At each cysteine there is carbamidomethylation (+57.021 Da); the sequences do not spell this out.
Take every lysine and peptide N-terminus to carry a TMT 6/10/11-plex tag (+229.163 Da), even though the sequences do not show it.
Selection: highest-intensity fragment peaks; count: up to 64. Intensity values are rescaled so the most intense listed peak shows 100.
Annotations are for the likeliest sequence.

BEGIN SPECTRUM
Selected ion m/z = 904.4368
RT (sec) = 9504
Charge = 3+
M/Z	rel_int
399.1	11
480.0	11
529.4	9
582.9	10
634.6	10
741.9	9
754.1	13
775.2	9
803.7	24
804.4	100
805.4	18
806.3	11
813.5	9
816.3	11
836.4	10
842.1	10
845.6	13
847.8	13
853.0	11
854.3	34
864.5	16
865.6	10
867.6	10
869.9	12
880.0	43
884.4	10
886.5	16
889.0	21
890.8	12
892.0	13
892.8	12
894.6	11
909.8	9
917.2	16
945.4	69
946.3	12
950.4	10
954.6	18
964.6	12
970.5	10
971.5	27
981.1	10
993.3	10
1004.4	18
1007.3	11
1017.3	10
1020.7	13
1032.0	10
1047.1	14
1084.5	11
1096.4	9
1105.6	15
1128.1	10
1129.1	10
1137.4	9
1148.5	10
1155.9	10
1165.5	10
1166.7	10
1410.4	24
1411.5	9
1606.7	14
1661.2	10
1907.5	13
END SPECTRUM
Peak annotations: 804.4 = y6, 1004.4 = y8 +SI, 1105.6 = y9 +T, 950.4 = b5, 1410.4 = b9, 1606.7 = b11 +PV, 803.7 = b11++, 854.3 = b12++ +T, 954.6 = b14++ +SI, 399.1 = y3-NH3, 889.0 = b13-H2O++, 945.4 = b14-H2O++, 1084.5 = b16++ or y18++, 1148.5 = y19++ or b17++, 805.4 = y6 13C, 1411.5 = b9 13C
First choice: WEFEESEEDPVTSIPYQLQR
Posterior probability: 99%
Alternatives: nothing close
PTMs: only the fixed ones
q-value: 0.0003
Source protein: Ubiquitin carboxyl-terminal hydrolase 47 (USP47, Q96K76)
Species: Homo sapiens
Residues the ladder does not order: W1-E5, S6-D9, P10-V11, S13-I14, P15-R20

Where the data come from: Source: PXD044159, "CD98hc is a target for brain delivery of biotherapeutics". The sample originates from Homo sapiens. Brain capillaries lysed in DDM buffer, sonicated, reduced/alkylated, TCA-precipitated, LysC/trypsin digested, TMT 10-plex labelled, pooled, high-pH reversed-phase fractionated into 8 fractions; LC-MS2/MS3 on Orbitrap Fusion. The protease here was trypsin. Instrument: Orbitrap Fusion, CID. The fragment scans are low resolution (about ±0.5 m/z).